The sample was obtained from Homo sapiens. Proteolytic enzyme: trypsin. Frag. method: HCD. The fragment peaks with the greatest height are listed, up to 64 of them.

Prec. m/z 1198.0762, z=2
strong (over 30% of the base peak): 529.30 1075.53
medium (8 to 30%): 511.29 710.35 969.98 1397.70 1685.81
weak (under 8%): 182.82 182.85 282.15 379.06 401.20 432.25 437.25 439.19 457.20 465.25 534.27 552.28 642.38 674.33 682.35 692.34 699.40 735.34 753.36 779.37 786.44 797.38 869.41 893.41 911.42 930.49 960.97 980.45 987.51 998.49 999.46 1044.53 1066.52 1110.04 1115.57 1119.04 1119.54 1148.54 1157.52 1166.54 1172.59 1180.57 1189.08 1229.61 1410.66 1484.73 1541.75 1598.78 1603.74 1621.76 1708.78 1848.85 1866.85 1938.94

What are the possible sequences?
TGSPGGPGVSGGSPAGGAGGGSSGLPPSTK (0.99)

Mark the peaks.
282.15: PPS internal | 432.25: y4 | 439.19: b6-H2O | 457.20: b6 | 465.25: PGGPGV internal | 511.29: y5-H2O | 529.30: y5 | 642.38: y6 | 682.35: a9 | 692.34: b9-H2O | 699.40: y7 | 710.35: b9 | 779.37: b10-H2O | 786.44: y8 | 797.38: b10 | 893.41: b12-H2O | 911.42: b12 | 930.49: y10 | 960.97: y24-H2O(2+) | 969.98: y24(2+) | 980.45: b13-H2O | 987.51: y11 | 998.49: y25(2+) | 1044.53: y12 | 1066.52: y27-H2O(2+) | 1075.53: y27(2+) | 1110.04: y28-H2O(2+) | 1115.57: y13 | 1119.04: y28(2+) | 1119.54: y28(2+)+i | 1148.54: b15-H2O | 1166.54: b15 | 1172.59: y14 | 1189.08: p-H2O(2+) | 1229.61: y15 | 1397.70: y17 | 1484.73: y18 | 1541.75: y19 | 1598.78: y20 | 1685.81: y21 | 1848.85: b25-H2O | 1866.85: b25 | 1938.94: y24

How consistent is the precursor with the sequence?
A theoretical m/z of 1198.0778 puts the error at -1.4 ppm.